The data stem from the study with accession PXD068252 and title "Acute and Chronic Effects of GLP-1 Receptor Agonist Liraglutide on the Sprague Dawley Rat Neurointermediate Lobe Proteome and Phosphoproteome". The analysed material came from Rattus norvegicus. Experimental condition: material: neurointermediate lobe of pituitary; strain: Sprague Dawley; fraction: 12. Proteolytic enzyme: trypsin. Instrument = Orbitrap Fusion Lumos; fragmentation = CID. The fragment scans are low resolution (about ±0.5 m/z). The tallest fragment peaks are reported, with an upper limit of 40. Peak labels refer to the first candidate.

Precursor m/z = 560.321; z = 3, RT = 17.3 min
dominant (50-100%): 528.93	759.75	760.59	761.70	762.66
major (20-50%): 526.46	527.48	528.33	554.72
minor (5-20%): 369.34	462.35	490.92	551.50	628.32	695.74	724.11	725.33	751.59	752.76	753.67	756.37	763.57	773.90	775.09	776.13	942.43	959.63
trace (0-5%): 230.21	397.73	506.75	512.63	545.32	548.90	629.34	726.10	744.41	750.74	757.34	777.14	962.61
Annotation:
628.32  y5
756.37  y7
942.43  y9
369.34  b1++
397.73  b2++
462.35  b3++
490.92  b4++
526.46  b5++
752.76  b9++
962.61  b4-H2O
554.72  precursor-H2O+++
629.34  y5 M+1
757.34  y7 M+1
Candidate: (+304.21)-K(+304.21)GEGAPNQNR
Probability: 99%
Mods: a TMTpro tag on the N-terminus and a TMTpro tag on K1
Formula: C58[13C]14H121N19[15N]4O22
Calculated monoisotopic mass: 1677.9408 Da
Cleavages seen: 6 of 9
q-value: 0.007
From protein: Ribosome-binding protein 1 (Rrbp1, F1M853)
Species: Rattus norvegicus